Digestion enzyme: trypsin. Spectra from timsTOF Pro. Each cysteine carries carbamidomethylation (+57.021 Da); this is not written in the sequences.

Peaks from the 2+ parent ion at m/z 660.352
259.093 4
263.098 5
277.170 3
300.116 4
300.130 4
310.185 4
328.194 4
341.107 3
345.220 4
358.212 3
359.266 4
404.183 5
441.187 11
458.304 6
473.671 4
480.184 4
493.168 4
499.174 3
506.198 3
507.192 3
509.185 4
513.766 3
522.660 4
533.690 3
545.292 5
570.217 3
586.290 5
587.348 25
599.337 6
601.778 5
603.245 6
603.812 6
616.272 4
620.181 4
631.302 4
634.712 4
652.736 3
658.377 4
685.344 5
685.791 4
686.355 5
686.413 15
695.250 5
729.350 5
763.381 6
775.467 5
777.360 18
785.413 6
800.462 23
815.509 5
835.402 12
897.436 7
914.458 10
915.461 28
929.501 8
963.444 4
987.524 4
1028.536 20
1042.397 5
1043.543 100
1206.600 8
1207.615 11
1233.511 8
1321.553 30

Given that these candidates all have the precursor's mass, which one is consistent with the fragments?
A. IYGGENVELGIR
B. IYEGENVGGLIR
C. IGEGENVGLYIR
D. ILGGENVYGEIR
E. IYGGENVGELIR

(A)
b and y ions that find a matching peak: 9 for A, 4 for B, 2 for C, 2 for D and 7 for E.

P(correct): 0.99
Peak identities:
  328.19 y(3)-17
  345.22 y(3)
  458.30 y(4)
  513.77 y(10)-17^2
  587.35 y(5)
  603.81 y(11)^2
  616.27 b(6)-18
  686.41 y(6)
  800.46 y(7)
  929.50 y(8)
  1043.54 y(10)
  1206.60 y(11)